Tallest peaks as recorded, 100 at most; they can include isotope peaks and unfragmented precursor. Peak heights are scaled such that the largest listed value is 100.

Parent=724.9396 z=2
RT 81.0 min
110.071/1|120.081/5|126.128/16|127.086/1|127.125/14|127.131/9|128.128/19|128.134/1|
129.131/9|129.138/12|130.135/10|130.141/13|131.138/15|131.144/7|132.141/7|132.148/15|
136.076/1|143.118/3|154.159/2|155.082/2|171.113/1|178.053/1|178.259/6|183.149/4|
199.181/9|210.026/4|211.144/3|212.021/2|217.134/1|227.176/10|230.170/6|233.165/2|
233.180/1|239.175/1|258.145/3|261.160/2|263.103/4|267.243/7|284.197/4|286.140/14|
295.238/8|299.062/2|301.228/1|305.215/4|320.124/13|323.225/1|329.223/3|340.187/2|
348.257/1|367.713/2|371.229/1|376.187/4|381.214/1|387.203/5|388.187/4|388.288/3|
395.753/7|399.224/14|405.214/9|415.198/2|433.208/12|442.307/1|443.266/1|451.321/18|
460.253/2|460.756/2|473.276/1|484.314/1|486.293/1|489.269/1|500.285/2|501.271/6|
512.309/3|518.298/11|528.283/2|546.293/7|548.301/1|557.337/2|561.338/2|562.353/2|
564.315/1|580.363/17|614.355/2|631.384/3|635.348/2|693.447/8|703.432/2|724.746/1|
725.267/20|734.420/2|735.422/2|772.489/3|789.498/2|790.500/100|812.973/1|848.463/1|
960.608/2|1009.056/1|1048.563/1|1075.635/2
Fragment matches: y1 at 451.321; y2 at 580.363; y3 at 693.447; y4 at 790.500; y6 at 960.608; y7 at 1075.635; b2 at 227.176; b4 at 489.269; b5 at 546.293; y2-18 at 562.353; y4-18 at 772.489; b5-18 at 528.283; a2 at 199.181; a5 at 518.298; int(GI-28) at 143.118; int(GI) at 171.113; int(IP-28) at 183.149; int(IP) at 211.144; int(LF-28) at 233.165; int(LF) at 261.160; int(FD) at 263.103; int(DGI) at 286.140; int(FDG) at 320.124; int(PLE) at 340.187; int(LFD) at 376.187; int(LFDG) at 433.208; F immonium at 120.081; whole tag at 305.215; reporter at 126.128; reporter at 127.125; reporter at 127.131; reporter at 128.128; reporter at 128.134; reporter at 129.131; reporter at 129.138; reporter at 130.135; reporter at 130.141; reporter at 131.138; reporter at 131.144; reporter at 132.141; reporter at 132.148
Candidate peptides:
- ILFDGIPLEK(+304.21) 0.99
Theoretical neutral mass: 1447.8611 Da
Backbone bonds with an ion: 8 of 9
From protein: Methylmalonyl-CoA mutase, mitochondrial (Mmut, P16332)
Location: 170-179
Taxon: Mus musculus
Stretches of unproven order: none

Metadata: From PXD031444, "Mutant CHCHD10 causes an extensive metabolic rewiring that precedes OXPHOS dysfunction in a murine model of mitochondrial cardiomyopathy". The sample comes from Mus musculus. Heart tissue was minced, homogenized and lysed in 9 M urea, 50 mM Tris pH 8 with phosphatase and protease inhibitors. LC-MS/MS was run on an Orbitrap Fusion Lumos. Recorded for this sample: material: heart. Proteins were cut into peptides with trypsin. The measurements used Orbitrap Fusion Lumos as the mass spectrometer and HCD for fragmentation.